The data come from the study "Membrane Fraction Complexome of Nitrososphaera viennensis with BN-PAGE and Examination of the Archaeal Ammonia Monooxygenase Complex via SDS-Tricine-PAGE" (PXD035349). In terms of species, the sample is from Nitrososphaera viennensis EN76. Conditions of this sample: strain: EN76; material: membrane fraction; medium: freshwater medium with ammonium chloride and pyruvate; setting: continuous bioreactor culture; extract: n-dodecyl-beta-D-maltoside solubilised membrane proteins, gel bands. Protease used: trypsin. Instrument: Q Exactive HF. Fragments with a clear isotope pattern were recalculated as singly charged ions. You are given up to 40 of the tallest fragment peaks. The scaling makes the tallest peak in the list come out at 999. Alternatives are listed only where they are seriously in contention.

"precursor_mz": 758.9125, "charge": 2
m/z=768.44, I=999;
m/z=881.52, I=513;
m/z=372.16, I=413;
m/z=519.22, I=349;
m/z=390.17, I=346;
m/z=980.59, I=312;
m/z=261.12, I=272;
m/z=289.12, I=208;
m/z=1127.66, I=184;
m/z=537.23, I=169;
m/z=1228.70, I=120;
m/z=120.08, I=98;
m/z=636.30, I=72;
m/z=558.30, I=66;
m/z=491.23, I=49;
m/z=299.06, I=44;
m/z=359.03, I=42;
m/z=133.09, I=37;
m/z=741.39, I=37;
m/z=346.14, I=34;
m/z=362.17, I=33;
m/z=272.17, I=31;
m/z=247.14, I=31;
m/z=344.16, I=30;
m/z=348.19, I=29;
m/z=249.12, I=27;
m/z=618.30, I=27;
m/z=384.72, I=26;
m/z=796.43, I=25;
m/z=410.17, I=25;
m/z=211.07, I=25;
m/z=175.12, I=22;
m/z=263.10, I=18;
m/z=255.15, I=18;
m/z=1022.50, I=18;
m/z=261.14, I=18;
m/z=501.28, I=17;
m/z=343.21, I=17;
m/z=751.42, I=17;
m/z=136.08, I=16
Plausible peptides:
1. [+26.0157]-DFTFVLPIGASAPR	85%
PTMs: an acetaldehyde adduct on the N-terminus
Error: +1.2 ppm
Intensity explained: 91%
Backbone bonds with an ion: 10 of 13
Organism: Nitrososphaera viennensis
Order not shown by the fragments: D1-F2, P7-I8, A10-S11
Fragment annotation: 120.08 -> Imm-F; 175.12 -> y1; 247.14 -> int. FV; 249.12 -> int. FT; 255.15 -> y2-NH3; 261.12 -> a2; 272.17 -> y2; 289.12 -> b2; 343.21 -> y3; 348.19 -> int. TFV; 362.17 -> a3; 372.16 -> b3-H2O; 384.72 -> y8++; 390.17 -> b3; 501.28 -> y5; 519.22 -> b4-H2O; 537.23 -> b4; 558.30 -> y6; 618.30 -> b5-H2O; 636.30 -> b5; 751.42 -> y8-NH3; 768.44 -> y8; 881.52 -> y9; 980.59 -> y10; 1127.66 -> y11; 1228.70 -> y12